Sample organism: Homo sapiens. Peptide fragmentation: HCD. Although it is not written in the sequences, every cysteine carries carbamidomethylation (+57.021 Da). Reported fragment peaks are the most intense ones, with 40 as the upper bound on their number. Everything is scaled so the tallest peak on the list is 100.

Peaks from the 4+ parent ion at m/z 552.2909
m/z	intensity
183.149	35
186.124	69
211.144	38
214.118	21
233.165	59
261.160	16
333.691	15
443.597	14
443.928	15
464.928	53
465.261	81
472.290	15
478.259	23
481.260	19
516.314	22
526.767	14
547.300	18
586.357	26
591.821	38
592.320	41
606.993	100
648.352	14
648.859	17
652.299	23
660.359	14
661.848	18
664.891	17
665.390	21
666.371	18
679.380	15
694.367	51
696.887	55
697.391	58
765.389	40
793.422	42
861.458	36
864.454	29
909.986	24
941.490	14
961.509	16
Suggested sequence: NVSSPGGATIHALHVLESGGFR
How sure: 90%
Other contenders: none
Modified residues: none; Elemental formula: C96H152N30O30; Intensity explained: 30%; Bond coverage: 7 of 21; Protein's organism: Homo sapiens; Order taken from the database: N1-V2, G6-I10, H11-H14, E17-R22
Labelled peaks: 186.124 = a2, 214.118 = b2, 481.260 = b15^3, 606.993 = y18^3, 652.299 = y6, 661.848 = y12^2, 765.389 = y7, 861.458 = y17^2, 864.454 = y8, 909.986 = y18^2